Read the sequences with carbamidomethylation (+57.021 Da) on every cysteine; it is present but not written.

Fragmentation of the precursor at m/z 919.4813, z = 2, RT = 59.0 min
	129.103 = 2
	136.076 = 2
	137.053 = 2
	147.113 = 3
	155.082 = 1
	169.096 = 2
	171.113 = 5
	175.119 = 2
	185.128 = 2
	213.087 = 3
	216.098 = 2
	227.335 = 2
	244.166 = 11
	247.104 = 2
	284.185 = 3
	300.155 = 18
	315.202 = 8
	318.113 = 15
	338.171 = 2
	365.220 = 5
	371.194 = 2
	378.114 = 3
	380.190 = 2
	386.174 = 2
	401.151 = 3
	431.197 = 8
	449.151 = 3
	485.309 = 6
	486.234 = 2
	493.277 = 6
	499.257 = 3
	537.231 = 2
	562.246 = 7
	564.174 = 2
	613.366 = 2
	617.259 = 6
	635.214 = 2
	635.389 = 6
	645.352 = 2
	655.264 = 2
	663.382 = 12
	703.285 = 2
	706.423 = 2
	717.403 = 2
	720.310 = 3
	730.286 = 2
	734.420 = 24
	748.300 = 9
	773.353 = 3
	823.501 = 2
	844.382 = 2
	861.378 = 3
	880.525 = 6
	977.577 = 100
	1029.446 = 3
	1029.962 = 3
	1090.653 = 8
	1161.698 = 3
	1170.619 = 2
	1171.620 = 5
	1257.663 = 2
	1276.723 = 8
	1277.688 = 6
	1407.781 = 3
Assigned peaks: 129.103 -> y1-18, 147.113 -> y1, 155.082 -> int. PG, 169.096 -> int. AP, 171.113 -> b2, 185.128 -> int. AL, 244.166 -> y2, 300.155 -> b3, 315.202 -> y3, 318.113 -> int. GEM, 365.220 -> int. LPGP, 378.114 -> int. MMD, 431.197 -> b4, 449.151 -> int. GEMM, 485.309 -> y5, 493.277 -> int. PGPLQ, 613.366 -> y6, 720.310 -> a7, 730.286 -> b7-18, 748.300 -> b7, 823.501 -> y8, 861.378 -> b8, 880.525 -> y9, 977.577 -> y10, 1090.653 -> y11, 1161.698 -> y12, 1276.723 -> y13, 1407.781 -> y14
First choice: IGEMMDALPGPLQGIAPK
Conf.: near certain
PTMs: none
Chemical formula: C81H136N20O24S2
Calculated monoisotopic mass: 1836.9478 Da
Precursor mass error: +0.1 ppm
Intensity explained: 66%
Protein match: Putative Flp pilus-assembly TadG-like N-terminal domain-containing protein (MXAN_4659, Q1D3E8)
Position in protein: 673-690
Protein's organism: Myxococcus xanthus
Observed mass: 1836.948 Da

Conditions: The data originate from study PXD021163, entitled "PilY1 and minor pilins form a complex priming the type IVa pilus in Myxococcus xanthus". Organism of origin: Myxococcus xanthus DK 1622. Recorded for this sample: strain: DK1622 derivative. Digestion of the proteins employed trypsin. Spectra were acquired on Q Exactive.